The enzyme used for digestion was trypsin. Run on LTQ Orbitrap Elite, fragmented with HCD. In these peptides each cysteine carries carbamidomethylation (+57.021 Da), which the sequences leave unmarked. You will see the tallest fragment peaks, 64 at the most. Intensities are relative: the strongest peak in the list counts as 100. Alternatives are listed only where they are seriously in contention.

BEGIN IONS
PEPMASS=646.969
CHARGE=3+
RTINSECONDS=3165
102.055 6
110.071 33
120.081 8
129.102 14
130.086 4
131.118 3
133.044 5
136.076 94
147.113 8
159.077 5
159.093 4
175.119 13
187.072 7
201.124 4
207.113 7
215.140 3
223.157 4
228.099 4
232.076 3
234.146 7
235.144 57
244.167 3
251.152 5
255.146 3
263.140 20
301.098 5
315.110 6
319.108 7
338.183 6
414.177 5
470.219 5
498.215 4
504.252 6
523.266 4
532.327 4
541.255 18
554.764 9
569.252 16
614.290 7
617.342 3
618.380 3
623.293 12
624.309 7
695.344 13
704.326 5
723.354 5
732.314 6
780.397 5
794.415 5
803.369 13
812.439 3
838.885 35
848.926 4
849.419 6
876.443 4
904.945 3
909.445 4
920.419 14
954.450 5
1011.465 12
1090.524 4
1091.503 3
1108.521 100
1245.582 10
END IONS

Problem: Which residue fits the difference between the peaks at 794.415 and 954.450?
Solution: A residue mass of 160.031, that of cysteine (C) with carbamidomethylation, matches the observed gap of 160.035.

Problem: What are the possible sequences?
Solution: VYACSLHPGCVATNFSR
Confidence: 0.99
Next best: -

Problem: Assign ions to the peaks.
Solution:
* 110.071 = imm H
* 120.081 = imm F
* 133.044 = imm C(cam)
* 136.076 = imm Y
* 175.119 = y1
* 201.124 = int SL
* 223.157 = int LH-CO
* 232.076 = int AC
* 235.144 = a2
* 251.152 = int LH
* 263.140 = b2
* 301.098 = int ACS-H2O
* 315.110 = int PGC
* 319.108 = int ACS
* 338.183 = int SLH
* 498.215 = int CSLH
* 523.266 = y4
* 554.764 = y10++
* 614.290 = y11-H2O++
* 623.293 = y11++
* 624.309 = y5
* 695.344 = y6
* 723.354 = y13++
* 794.415 = y7
* 803.369 = y14++
* 838.885 = y15++
* 920.419 = y16++
* 954.450 = y8
* 1011.465 = y9
* 1091.503 = y10-NH3
* 1108.521 = y10
* 1245.582 = y11

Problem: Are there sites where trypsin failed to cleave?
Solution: No.

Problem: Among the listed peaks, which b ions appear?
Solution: b2.

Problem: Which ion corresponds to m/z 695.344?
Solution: Peak m/z 695.344 -> y6: the last 6 residues (ATNFSR), charge 1+.